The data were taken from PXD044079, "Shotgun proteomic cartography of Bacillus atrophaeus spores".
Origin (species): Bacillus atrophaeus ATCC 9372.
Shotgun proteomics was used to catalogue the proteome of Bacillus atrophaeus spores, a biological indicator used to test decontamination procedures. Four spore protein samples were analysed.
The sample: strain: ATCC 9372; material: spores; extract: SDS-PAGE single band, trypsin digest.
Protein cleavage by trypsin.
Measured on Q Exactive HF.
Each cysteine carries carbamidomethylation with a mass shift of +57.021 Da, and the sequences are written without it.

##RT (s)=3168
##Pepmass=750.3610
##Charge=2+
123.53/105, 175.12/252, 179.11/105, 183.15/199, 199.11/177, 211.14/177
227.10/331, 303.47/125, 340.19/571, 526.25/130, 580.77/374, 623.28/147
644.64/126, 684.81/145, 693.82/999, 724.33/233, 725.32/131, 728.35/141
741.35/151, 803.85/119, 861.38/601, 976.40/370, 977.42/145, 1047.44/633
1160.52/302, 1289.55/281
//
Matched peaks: 175.12 is y1, 183.15 is a2, 199.11 is internal PE-CO, 211.14 is b2, 227.10 is internal PE, 340.19 is b3, 526.25 is internal PEIAD, 580.77 is y10 2+, 623.28 is y5, 684.81 is y12-H2O 2+, 693.82 is y12 2+, 724.33 is y6, 741.35 is precursor-H2O 2+, 861.38 is y7, 976.40 is y8, 1047.44 is y9, 1160.52 is y10
Best hit: LPEIADHTSTMER
Match confidence: almost certain
Alternatives: none
Modified residues: none
Calculated mass: 1498.7086 Da
Explained intensity: 82%
Species: Bacillus atrophaeus
Observed mass: 1498.707 Da
Order not shown by the fragments: S9-E12